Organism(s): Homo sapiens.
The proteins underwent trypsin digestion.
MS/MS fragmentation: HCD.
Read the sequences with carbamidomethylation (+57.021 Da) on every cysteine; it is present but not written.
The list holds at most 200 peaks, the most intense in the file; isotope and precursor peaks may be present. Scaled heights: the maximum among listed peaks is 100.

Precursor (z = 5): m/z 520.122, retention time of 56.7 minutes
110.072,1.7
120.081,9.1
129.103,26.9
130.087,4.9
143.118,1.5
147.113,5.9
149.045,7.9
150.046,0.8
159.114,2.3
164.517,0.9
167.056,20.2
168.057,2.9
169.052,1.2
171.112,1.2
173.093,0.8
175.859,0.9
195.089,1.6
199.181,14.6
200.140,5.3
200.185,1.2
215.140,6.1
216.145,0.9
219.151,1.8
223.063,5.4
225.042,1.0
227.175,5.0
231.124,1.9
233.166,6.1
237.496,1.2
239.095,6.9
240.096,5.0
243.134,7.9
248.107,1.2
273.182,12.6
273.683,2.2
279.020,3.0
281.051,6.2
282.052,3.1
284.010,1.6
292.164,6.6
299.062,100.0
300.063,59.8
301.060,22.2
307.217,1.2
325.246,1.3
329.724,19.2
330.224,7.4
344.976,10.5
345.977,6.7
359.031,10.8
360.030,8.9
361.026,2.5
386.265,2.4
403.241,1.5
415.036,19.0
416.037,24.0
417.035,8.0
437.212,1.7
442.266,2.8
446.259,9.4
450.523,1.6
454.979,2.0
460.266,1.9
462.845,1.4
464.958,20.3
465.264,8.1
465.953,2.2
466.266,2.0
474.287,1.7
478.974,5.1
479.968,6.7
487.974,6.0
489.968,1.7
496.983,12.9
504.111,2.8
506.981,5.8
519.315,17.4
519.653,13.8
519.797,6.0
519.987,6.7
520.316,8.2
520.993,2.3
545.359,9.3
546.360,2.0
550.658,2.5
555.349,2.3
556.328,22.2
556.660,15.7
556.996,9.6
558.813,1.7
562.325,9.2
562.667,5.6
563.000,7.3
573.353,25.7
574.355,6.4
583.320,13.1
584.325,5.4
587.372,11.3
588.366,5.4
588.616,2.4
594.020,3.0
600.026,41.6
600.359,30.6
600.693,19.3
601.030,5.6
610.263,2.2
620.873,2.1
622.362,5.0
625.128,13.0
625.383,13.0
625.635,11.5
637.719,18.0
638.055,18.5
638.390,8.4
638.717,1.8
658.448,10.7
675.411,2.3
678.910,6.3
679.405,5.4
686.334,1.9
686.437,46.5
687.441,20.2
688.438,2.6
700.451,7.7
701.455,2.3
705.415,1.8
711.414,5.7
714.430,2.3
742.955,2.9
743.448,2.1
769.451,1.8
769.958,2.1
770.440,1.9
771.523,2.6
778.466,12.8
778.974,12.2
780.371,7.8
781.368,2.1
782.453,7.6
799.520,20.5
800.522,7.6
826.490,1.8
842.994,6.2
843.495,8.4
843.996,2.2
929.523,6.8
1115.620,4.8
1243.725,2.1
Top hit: VFRGLLLLEAKLKSVFAKHGLEK, probability 0.99
Modified residues: none
Elemental formula: C123H206N32O29
Backbone bonds with an ion: 17 of 22
Taxon: Homo sapiens
Measured neutral mass: 2595.574 Da
Order taken from the database: V1-R3, S14-V15, G20-E22
Fragment ions: 686.437 -> b6, 600.026 -> y16^3+, 600.359 -> y16^3+ isotope, 129.103 -> y1-H2O, 573.353 -> b5, 556.328 -> b5-NH3, 799.520 -> b7, 687.441 -> b6 isotope, 600.693 -> y16^3+ 2nd isotope, 638.055 -> y17^3+ isotope, 637.719 -> y17^3+, 583.320 -> y5, 778.466 -> y14^2+, 778.974 -> y14^2+ isotope, 446.259 -> y4, 545.359 -> a5, 562.325 -> y15^3+, 120.081 -> immonium F, 843.495 -> y15^2+ isotope, 638.390 -> y17^3+ 2nd isotope, 465.264 -> y8^2+, 800.522 -> b7 isotope, 782.453 -> y7, 929.523 -> y8, 292.164 -> y5^2+, 574.355 -> b5 isotope, 678.910 -> y12^2+, 842.994 -> y15^2+, 147.113 -> y1, 711.414 -> y6, 601.030 -> y16^3+ 3rd isotope, 584.325 -> y5 isotope, 622.362 -> y11^2+, 130.087 -> y1-NH3, 1115.620 -> y10, 742.955 -> y13^2+, 442.266 -> int(LEAK), 771.523 -> a7, 675.411 -> y18^3+, 555.349 -> b5-H2O, 843.996 -> y15^2+ 2nd isotope, 1243.725 -> y11, 769.958 -> y14-NH3^2+, 546.360 -> a5 isotope, 460.266 -> b4, 219.151 -> a2, 110.072 -> immonium H, 437.212 -> int(HGLE), 474.287 -> int(FRGL), 403.241 -> b3